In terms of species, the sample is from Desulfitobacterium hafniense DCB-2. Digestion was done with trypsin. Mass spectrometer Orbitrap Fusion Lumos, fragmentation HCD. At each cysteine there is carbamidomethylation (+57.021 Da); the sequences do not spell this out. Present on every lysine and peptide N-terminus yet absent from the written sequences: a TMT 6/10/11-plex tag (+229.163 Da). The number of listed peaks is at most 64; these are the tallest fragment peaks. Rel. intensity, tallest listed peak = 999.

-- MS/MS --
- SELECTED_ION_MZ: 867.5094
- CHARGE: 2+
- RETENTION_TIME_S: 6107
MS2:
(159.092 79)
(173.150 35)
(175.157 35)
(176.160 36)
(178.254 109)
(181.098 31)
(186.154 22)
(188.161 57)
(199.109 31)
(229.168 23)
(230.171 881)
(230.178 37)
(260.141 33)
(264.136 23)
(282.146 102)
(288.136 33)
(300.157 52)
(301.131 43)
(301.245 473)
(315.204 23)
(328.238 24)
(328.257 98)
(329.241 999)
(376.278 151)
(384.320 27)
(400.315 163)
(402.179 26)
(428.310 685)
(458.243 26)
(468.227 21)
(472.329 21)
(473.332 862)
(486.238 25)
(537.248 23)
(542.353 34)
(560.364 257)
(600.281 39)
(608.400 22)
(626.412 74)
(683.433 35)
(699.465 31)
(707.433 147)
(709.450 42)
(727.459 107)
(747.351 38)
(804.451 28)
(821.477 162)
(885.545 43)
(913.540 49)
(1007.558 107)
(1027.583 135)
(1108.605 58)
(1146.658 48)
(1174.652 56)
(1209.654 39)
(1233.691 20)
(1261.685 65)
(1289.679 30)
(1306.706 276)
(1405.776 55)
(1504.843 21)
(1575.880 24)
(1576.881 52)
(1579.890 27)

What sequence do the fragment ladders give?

Since the precursor at m/z 867.5094 has charge 2+, its neutral mass is 1733.004 Da.

We read the y series from the C-terminus, starting from water plus a proton (19.018):
y1 376.278: +357.260 = K(+229.16)
y2 473.332: +97.054 = P
y3 560.364: +87.032 = S
y4 707.433: +147.069 = F
y5 821.477: +114.044 = N
y6 1007.558: +186.081 = W
y7 1108.605: +101.047 = T
y8 1209.654: +101.049 = T
y9 1306.706: +97.052 = P
y10 1405.776: +99.070 = V
MH+ exceeds the last y ion by 328.24, corresponding to V with the terminal +229.16

Stepping through the b ions from the N-terminus, beginning from a proton (1.007):
b1 329.241: +328.234 = V with the terminal +229.16
b2 428.310: +99.069 = V
b4 626.412: +198.102 = a gap that could be P + T
b5 727.459: +101.047 = T
b6 913.540: +186.081 = W
b7 1027.583: +114.043 = N
b8 1174.652: +147.069 = F
b9 1261.685: +87.033 = S
End of the b ladder to MH+ - H2O: 454.32 = a gap that could be K(+229.16) + P

Peptide matched to the spectrum: VVPTTWNFSPK, computed mass 1732.992 Da.

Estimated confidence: 99%
Interpreted peaks: 376.28 -> y1, 473.33 -> y2, 560.36 -> y3, 707.43 -> y4, 821.48 -> y5, 1007.56 -> y6, 1108.61 -> y7, 1209.65 -> y8, 1306.71 -> y9, 1405.78 -> y10, 329.24 -> b1, 428.31 -> b2, 626.41 -> b4, 727.46 -> b5, 913.54 -> b6, 1027.58 -> b7, 1174.65 -> b8, 1261.69 -> b9, 542.35 -> y3-H2O, 804.45 -> y5-NH3, 1289.68 -> y9-NH3, 608.40 -> b4-H2O, 709.45 -> b5-H2O, 301.25 -> a1, 400.32 -> a2, 699.47 -> a5, 885.55 -> a6, 1146.66 -> a8, 1233.69 -> a9, 181.10 -> internal PT-H2O, 199.11 -> internal PT, 260.14 -> internal TW-CO, 282.15 -> internal PTT-H2O, 288.14 -> internal TW, 300.16 -> internal PTT, 301.13 -> internal WN, 402.18 -> internal TWN, 486.24 -> internal PTTW, 600.28 -> internal PTTWN, 747.35 -> internal PTTWNF, 159.09 -> imm W, 230.17 -> tag ion